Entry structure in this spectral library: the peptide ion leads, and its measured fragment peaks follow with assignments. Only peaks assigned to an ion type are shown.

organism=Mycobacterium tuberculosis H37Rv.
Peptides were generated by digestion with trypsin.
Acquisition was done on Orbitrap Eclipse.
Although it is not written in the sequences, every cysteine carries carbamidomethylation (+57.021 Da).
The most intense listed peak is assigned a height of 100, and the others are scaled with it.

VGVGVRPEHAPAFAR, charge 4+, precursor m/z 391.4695
110.071 42 immonium H
120.081 21 immonium F
129.102 39 a2
157.097 7 b2
158.092 10 y1-17
175.119 38 y1
229.131 9 y2-17
240.136 10 APA internal
281.161 23 y5(2+)
313.199 7 GVR internal
316.165 13 PAF internal
376.199 9 y3-17
393.226 20 y3
464.262 46 y4
544.289 11 y5-17
561.316 100 y5
576.306 6 y10(2+)
632.354 18 y6
654.354 43 y12(2+)
769.413 6 y7
794.453 7 b8
995.510 8 y9
Reliability: secure, 99%

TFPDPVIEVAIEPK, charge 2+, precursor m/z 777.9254
120.081 28 immonium F
129.102 20 y1-18
169.133 20 PV-28 internal
185.093 21 PD-28 internal
197.128 31 PV internal
213.087 49 PD internal
221.129 92 a2
244.166 35 y2
249.123 16 b2
310.213 12 PVI internal
355.196 11 y3-18
409.210 19 PDPV internal
522.293 12 PDPVI internal
547.829 87 y10(2+)
557.326 18 y5
653.868 27 y12(2+)
656.400 16 y6
785.442 46 y7
898.525 68 y8
997.591 28 y9
1094.648 100 y10
1209.671 13 y11
1210.682 13 y11 13C
1306.727 46 y12
Reliability: secure, 99%

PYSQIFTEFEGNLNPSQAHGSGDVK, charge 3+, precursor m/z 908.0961
120.081 22 immonium F
129.102 14 y1-18
136.076 12 immonium Y
147.113 11 y1
185.091 9 PS internal
216.098 13 SQ internal
233.129 50 a2
246.182 28 y2
261.123 24 b2
277.117 9 EF internal
329.184 11 SQI internal
348.155 16 b3
476.217 37 b4
541.767 19 y11(2+)
562.284 25 y6
589.303 24 b5
699.345 24 y7
736.364 17 b6
770.376 22 y8
819.402 11 b7-18
966.462 23 b8
1067.489 16 y20(2+)
1082.524 100 y11
1196.568 35 y12
Reliability: secure, 99%

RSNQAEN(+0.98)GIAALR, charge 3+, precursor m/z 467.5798
175.118 53 y1
288.202 16 y2
358.182 21 b3
359.239 25 y3
430.276 100 y4
486.240 59 b4
529.283 22 a5
557.276 31 b5
600.382 35 y6
715.406 38 y7
801.348 17 b7
844.445 20 y8
858.367 59 b8
Reliability: secure, 99%